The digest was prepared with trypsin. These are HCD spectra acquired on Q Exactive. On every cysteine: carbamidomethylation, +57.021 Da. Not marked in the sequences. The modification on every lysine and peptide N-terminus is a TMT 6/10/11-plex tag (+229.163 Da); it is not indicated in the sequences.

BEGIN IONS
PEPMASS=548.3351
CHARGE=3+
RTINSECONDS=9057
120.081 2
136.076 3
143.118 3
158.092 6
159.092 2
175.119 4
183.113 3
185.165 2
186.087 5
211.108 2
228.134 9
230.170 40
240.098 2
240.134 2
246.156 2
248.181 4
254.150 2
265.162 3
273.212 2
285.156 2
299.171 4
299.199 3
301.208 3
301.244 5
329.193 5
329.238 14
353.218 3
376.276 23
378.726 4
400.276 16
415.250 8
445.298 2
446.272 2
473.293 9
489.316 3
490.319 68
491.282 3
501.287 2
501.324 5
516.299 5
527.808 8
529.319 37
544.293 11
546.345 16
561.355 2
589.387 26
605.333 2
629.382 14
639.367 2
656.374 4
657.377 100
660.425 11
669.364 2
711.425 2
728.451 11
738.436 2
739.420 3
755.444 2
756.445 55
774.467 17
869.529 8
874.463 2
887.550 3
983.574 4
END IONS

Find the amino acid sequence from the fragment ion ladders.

The neutral mass of the precursor (m/z 548.3351, 3+) is 1641.983 Da.

y ladder, starting at 19.018 for water plus a proton, read from the C-terminus:
y1 376.276: +357.258 = K(+229.16)
y2 490.319: +114.043 = N
y3 589.387: +99.068 = V
y4 660.425: +71.038 = A
y5 774.467: +114.042 = N
y6 887.550: +113.083 = L/I
The whole peptide (MH+) lies 755.44 above the last y ion, matching a gap, left open

Reading the b ions from the N-terminus, with a proton (1.007) as the start:
b1 329.238: +328.231 = V with the terminal +229.16
b2 400.276: +71.038 = A
b3 529.319: +129.043 = E
b4 657.377: +128.058 = Q
b5 756.445: +99.068 = V
b6 869.529: +113.084 = L/I
b7 983.574: +114.045 = N

Answer: the peptide is VAEQVLNAVNK, with calculated mass 1641.982 Da. The steps do not tell L from I, so the letters chosen there are not shown by the ladders.

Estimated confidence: 99%
Peak assignments: {"internal-NA-CO": 158.092, "internal-NA": 186.087, "internal-QV": 228.134, "cleaved tag": 230.170, "internal-NAV": 285.156, "internal-LNA": 299.171, "a1": 301.244, "b1": 329.238, "y1": 376.276, "b2": 400.276, "y2-NH3": 473.293, "y2": 490.319, "a3": 501.324, "b3": 529.319, "y3": 589.387, "a4": 629.382, "b4-H2O": 639.367, "b4": 657.377, "y4": 660.425, "a5": 728.451, "b5-H2O": 738.436, "b5-NH3": 739.420, "b5": 756.445, "y5": 774.467, "b6": 869.529, "y6": 887.550, "b7": 983.574}